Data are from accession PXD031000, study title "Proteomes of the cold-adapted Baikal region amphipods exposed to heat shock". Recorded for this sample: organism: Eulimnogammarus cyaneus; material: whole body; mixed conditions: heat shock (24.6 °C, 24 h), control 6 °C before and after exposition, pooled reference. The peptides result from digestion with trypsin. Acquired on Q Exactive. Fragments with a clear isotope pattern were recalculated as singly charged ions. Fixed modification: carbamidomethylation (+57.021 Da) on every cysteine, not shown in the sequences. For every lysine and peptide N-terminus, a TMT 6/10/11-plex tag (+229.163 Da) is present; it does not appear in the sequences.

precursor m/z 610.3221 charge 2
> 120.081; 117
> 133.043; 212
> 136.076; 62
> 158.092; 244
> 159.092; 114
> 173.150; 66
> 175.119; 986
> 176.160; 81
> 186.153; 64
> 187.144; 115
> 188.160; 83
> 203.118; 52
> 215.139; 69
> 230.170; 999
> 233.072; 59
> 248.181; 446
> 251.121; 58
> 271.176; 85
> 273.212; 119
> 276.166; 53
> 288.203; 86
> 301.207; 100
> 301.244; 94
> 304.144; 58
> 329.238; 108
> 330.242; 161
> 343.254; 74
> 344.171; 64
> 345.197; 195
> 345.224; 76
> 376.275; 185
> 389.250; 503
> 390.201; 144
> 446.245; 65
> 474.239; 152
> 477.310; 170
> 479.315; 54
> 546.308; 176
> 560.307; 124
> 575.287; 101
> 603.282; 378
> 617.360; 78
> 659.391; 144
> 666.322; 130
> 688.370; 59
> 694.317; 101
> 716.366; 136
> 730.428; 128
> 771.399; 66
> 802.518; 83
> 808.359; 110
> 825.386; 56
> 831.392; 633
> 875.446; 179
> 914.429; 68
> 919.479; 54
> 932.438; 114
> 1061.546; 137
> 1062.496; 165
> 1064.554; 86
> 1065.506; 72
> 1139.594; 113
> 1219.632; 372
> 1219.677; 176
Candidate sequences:
1. DEEIDTLR - 0.45
2. EDEIDTLR - 0.25
Two adjacent residues could be the other way round.
Precursor neutral mass: 1218.630 Da
Peak labels (best match): y1 175.119 | y2 288.203 | y3 389.250 | y5 617.360 | y7 875.446 | b1 345.197 | b2 474.239 | b3 603.282 | b4 716.366 | b5 831.392 | b6 932.438 | y1-NH3 158.092 | y2-NH3 271.176 | b6-H2O 914.429 | a2 446.245 | a3 575.287 | a4 688.370 | p 1219.632 | intact tag 230.170